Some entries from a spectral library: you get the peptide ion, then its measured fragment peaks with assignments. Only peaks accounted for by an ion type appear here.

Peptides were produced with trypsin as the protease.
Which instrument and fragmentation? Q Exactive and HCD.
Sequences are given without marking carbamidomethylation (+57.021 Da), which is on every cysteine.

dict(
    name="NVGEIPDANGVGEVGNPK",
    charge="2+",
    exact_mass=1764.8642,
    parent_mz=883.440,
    peaks={129.102: (12, "y1-H2O"), 186.124: (92, "a2"), 187.072: (13, "int GE"), 214.119: (100, "b2"), 244.165: (15, "y2"), 271.140: (23, "b3"), 383.157: (16, "b4-NH3"), 400.181: (65, "b4"), 514.304: (10, "y5"), 627.310: (13, "y13^2"), 700.360: (22, "y7"), 856.454: (15, "y9"), 970.486: (14, "y10"), 1041.538: (24, "y11"), 1253.610: (86, "y13")}
)
Confidence in the match: very strong

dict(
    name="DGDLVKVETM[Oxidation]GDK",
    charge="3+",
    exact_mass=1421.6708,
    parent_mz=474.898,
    peaks={129.102: (100, "y1-H2O"), 130.086: (27, "y1-NH3"), 145.061: (10, "a2"), 147.113: (29, "y1"), 173.056: (11, "b2"), 288.082: (9, "b3"), 319.161: (4, "y3"), 430.230: (4, "y8-CH4SO^2"), 462.229: (5, "y8^2"), 503.247: (5, "y9-NH3^2"), 567.244: (5, "y5"), 696.291: (4, "y6"), 731.354: (7, "y7-CH4SO"), 795.354: (8, "y7"), 859.449: (4, "y8-CH4SO"), 923.448: (4, "y8")}
)
Confidence in the match: very strong

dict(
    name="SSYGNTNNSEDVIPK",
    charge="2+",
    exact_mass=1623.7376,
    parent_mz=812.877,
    peaks={129.103: (17, "y1-H2O"), 130.086: (7, "y1-NH3"), 136.076: (78, "imm. Y"), 147.076: (3, "a2"), 147.113: (20, "y1"), 172.073: (2, "int GN"), 175.072: (2, "b2"), 198.088: (2, "int NT-H2O"), 211.146: (2, "int IP"), 216.098: (5, "int NT"), 221.093: (3, "int YG"), 226.155: (16, "y2-H2O"), 227.139: (2, "y2-NH3"), 244.166: (100, "y2"), 273.119: (2, "int GNT"), 320.125: (10, "b3-H2O"), 332.110: (2, "int SED"), 335.135: (5, "int YGN"), 357.251: (14, "y3"), 367.160: (2, "a4"), 395.157: (3, "b4"), 431.179: (4, "int SEDV"), 456.320: (4, "y4"), 571.346: (5, "y5"), 592.241: (3, "b6-H2O"), 700.393: (3, "y6"), 787.424: (5, "y7"), 1015.510: (5, "y9"), 1116.554: (6, "y10"), 1270.598: (2, "y12-NH3"), 1287.624: (5, "y12")}
)
Confidence in the match: very strong